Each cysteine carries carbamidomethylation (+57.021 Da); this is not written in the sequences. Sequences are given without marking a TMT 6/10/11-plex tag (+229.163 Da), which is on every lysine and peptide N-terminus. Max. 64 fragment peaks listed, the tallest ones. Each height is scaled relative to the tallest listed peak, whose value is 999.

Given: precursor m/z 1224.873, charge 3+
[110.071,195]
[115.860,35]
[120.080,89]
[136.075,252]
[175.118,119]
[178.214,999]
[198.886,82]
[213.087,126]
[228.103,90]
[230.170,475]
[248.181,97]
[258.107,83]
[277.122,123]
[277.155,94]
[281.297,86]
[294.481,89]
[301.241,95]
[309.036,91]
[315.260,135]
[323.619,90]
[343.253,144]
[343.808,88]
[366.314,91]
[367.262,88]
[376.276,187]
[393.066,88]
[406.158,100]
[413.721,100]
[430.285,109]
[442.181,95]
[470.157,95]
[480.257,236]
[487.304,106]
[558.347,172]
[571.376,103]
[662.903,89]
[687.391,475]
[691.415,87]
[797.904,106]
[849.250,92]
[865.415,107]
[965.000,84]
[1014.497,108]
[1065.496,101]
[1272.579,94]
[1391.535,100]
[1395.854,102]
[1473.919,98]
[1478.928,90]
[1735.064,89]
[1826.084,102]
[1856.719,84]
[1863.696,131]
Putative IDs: {"LSGAEPDDEEYQEFEEMLEHAEAAQDFASR": "90%"}
Monoisotopic mass: 3671.6049 Da
Share of listed intensity explained: 42%
Bond coverage: 11 of 29
Protein: Vacuole membrane protein 1 (Vmp1, Q99KU0)
Residues: 214-243
Measured neutral mass: 3671.597 Da
Ions assigned: 175.118 (y1), 480.257 (y4), 865.415 (y8), 1065.496 (y10), 343.253 (b1), 430.285 (b2), 487.304 (b3), 558.347 (b4), 687.391 (b5), 1014.497 (b8), 1272.579 (b10), 315.260 (a1), 258.107 (int GAE), 406.158 (int EFE), 110.071 (Imm-H), 120.080 (Imm-F), 136.075 (Imm-Y), 230.170 (whole tag)

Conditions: The sample derives from Mus musculus. Enzyme used for proteolysis: trypsin. The instrument was LTQ Orbitrap Elite, and the fragmentation method was HCD.